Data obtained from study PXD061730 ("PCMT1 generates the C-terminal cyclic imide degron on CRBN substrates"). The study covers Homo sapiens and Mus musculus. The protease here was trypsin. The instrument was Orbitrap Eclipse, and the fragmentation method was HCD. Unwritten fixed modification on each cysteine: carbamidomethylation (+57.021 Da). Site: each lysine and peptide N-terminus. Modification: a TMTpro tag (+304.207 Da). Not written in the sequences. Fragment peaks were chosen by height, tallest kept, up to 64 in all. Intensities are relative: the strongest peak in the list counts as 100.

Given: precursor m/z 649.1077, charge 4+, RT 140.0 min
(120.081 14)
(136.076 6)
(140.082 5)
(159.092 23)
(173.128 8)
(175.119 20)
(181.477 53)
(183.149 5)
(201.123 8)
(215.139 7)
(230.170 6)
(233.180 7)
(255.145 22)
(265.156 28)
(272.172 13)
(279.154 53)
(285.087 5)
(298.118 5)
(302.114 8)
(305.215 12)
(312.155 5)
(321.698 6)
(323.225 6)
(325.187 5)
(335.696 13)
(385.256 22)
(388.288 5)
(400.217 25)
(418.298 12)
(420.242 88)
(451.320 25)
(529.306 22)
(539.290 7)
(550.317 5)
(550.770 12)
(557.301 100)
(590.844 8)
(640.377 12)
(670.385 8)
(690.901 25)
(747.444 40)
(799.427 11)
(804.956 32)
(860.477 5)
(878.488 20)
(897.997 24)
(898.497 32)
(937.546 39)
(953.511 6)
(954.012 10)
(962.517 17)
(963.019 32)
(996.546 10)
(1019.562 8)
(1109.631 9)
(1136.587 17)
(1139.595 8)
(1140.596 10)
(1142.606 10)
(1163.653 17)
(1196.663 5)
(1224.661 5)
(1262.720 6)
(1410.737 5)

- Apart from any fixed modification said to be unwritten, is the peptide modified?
  No, there is none to report.

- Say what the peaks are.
  175.119 y1 +R, 272.172 y2 +P, 385.256 y3 +L, 937.546 y8, 590.844 y10 2+ +SR, 640.377 y11 2+ +V, 690.901 y12 2+ +T, 747.444 y13 2+ +L, 804.956 y14 2+ +D, 897.997 y15 2+ +W, 962.517 y16 2+ +E, 420.242 b1 +D, 557.301 b2 +H, 279.154 b2 2+, 670.385 b3 +L, 335.696 b3 2+, 799.427 b4 +E, 400.217 b4 2+, 550.770 b6 2+ +WD, 255.145 y2-NH3, 1163.653 y10-NH3, 1262.720 y11-NH3, 953.511 y16-H2O 2+, 954.012 y16-NH3 2+, 539.290 b2-H2O, 529.306 a2, 173.128 int(TV-CO), 201.123 int(TV), 215.139 int(LT), 302.114 int(WD), 325.187 int(PLN), 159.092 Imm-W, 305.215 cleaved tag, 898.497 y15 2+ iso1, 963.019 y16 2+ iso1

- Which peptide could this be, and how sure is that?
  - DHLEWDLTVSRPLNVELPR, 99%

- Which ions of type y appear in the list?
  y1, y2, y3, y8, y10, y11, y12, y13, y14, y15 and y16.

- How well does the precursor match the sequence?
  m/z calculated: 649.1069. Resulting error: +1.2 ppm.